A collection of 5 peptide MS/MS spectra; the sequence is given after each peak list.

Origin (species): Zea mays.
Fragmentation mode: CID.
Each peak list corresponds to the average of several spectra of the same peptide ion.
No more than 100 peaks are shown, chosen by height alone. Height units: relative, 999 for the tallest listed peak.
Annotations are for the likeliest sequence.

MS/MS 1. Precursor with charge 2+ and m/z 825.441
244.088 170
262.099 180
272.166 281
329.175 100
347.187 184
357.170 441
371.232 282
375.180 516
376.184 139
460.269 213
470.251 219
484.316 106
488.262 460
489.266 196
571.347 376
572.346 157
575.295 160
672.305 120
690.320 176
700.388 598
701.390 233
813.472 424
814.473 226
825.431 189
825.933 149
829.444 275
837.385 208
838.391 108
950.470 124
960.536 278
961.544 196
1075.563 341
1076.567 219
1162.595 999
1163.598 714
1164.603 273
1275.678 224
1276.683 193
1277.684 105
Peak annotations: {"244.088": "b3-H2O", "262.099": "b3", "272.166": "y2", "347.187": "a4", "357.170": "b4-H2O", "371.232": "y3", "375.180": "b4", "376.184": "DFI internal", "460.269": "a5", "470.251": "b5-H2O", "484.316": "y4", "488.262": "b5", "489.266": "b5 iso1", "571.347": "y5", "572.346": "y5 iso1", "575.295": "b6", "672.305": "b7-H2O", "690.320": "b7", "700.388": "y6", "701.390": "y6 iso1", "813.472": "y7", "814.473": "y7 iso1", "825.431": "prec++", "825.933": "prec++ iso1", "837.385": "b8", "838.391": "b8 iso1", "950.470": "b9", "960.536": "y8", "961.544": "y8 iso1", "1075.563": "y9", "1076.567": "y9 iso1", "1162.595": "y10", "1163.598": "y10 iso1", "1164.603": "y10 iso2", "1275.678": "y11", "1276.683": "y11 iso1", "1277.684": "y11 iso2"}
Match: SSSLISDFIESIVPR (99%)
PTMs: none
Cleavages seen: 11 of 14

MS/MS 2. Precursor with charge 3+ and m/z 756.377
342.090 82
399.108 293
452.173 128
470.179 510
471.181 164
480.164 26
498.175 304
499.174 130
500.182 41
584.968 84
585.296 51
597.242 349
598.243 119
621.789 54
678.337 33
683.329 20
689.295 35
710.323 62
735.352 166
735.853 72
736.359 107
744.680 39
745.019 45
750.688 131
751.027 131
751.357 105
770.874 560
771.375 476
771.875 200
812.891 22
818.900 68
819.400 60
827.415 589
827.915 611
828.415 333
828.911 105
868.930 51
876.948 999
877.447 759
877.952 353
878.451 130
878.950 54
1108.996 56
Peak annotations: {"342.090": "b3-NH3", "399.108": "b4-NH3", "498.175": "b5-NH3", "499.174": "b5-NH3 iso1", "500.182": "b5-NH3 iso2", "597.242": "b6-NH3", "598.243": "b6-NH3 iso1", "621.789": "y11++", "678.337": "y12++", "710.323": "b7-NH3", "735.352": "y13++", "735.853": "y13++ iso1", "736.359": "y13++ iso2", "750.688": "prec-NH3+++", "751.027": "prec-NH3+++ iso1", "751.357": "prec-NH3+++ iso2", "770.874": "y14++", "771.375": "y14++ iso1", "771.875": "y14++ iso2", "818.900": "y15-NH3++", "819.400": "y15-NH3++ iso1", "827.415": "y15++", "827.915": "y15++ iso1", "828.415": "y15++ iso2", "828.911": "y15++ iso3", "876.948": "y16++", "877.447": "y16++ iso1", "877.952": "y16++ iso2", "878.451": "y16++ iso3"}
Match: QDDGVVIANIDADKHTDLAEK (90%)
PTMs: none
Cleavages seen: 6 of 20

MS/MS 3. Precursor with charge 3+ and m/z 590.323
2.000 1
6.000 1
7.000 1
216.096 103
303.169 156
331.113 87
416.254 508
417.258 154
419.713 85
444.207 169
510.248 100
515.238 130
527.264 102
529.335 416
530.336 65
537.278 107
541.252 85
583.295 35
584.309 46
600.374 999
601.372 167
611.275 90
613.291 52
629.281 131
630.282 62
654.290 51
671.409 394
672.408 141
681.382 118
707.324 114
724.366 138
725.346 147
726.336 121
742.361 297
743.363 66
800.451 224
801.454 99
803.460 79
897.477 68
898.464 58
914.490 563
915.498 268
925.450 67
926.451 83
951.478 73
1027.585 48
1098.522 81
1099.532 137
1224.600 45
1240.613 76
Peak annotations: {"216.096": "b3", "303.169": "y3", "331.113": "b4", "416.254": "y4", "417.258": "y4 iso1", "444.207": "b5", "515.238": "b6", "529.335": "y5", "530.336": "y5 iso1", "584.309": "prec-H2O+++", "600.374": "y6", "601.372": "y6 iso1", "611.275": "b7-H2O", "629.281": "b7", "630.282": "b7 iso1", "671.409": "y7", "672.408": "y7 iso1", "724.366": "b8-H2O", "725.346": "b8-NH3", "742.361": "b8", "743.363": "b8 iso1", "800.451": "y8", "801.454": "y8 iso1", "897.477": "y9-NH3", "914.490": "y9", "915.498": "y9 iso1", "951.478": "b10-H2O", "1027.585": "y10", "1098.522": "b11", "1240.613": "b13"}
Match: SGADLANLLNEAAILAGR (99%)
PTMs: none
Cleavages seen: 13 of 17

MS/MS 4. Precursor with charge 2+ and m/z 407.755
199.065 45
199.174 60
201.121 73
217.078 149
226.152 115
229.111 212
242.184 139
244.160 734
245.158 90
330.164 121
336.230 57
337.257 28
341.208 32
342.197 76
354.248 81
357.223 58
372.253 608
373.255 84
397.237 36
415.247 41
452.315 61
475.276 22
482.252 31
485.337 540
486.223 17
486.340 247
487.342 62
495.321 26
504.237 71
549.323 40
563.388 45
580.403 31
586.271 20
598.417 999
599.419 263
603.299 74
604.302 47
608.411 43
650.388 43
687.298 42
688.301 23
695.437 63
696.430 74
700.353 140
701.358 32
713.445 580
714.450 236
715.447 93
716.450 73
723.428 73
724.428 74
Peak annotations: {"199.065": "b2-H2O", "201.121": "DL-CO internal", "217.078": "b2", "226.152": "y2-H2O", "229.111": "DL internal", "242.184": "LK internal", "244.160": "y2", "330.164": "b3", "342.197": "DLL internal", "354.248": "y3-H2O", "357.223": "y6++", "372.253": "y3", "373.255": "y3 iso1", "452.315": "LLKP internal", "485.337": "y4", "486.340": "y4 iso1", "487.342": "y4 iso2", "598.417": "y5", "599.419": "y5 iso1", "695.437": "y6-H2O", "713.445": "y6", "714.450": "y6 iso1", "715.447": "y6 iso2", "716.450": "y6 iso3"}
Match: TDLLKPK (99%)
PTMs: none
Cleavages seen: 5 of 6
Protein's organism: Zea mays

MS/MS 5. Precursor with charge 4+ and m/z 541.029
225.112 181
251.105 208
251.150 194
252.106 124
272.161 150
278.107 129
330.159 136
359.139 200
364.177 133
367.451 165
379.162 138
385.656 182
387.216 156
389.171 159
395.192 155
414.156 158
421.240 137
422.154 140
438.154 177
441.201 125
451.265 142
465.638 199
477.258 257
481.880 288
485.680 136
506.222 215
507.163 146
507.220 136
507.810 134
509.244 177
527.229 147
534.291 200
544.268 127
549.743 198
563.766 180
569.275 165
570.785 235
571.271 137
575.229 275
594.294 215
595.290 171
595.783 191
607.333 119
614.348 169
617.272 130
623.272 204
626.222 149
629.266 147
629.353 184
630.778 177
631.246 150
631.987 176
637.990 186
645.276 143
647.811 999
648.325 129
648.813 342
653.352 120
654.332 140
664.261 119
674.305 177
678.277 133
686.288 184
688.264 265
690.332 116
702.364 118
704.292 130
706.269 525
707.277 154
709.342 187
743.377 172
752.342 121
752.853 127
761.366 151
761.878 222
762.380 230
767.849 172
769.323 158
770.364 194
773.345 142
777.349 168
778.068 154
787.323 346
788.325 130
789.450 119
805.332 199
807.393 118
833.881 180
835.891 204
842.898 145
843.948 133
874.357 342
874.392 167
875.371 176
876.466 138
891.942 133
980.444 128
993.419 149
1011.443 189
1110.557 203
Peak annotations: {"251.105": "b2", "364.177": "b3", "477.258": "b4", "506.222": "y9++", "571.271": "y5", "647.811": "y12++", "686.288": "y6", "752.342": "y14-H2O++", "752.853": "y14-NH3++", "761.366": "y14++", "761.878": "y14++ iso1", "762.380": "y14++ iso2", "773.345": "y7", "833.881": "y15-H2O++", "842.898": "y15++", "874.392": "y8", "993.419": "y9-H2O", "1011.443": "y9"}
Match: SYILYNIGLIHTSN[Deamidated]GEHTK (99%)
PTMs: deamidation on N14
Cleavages seen: 10 of 18
Protein's organism: Zea mays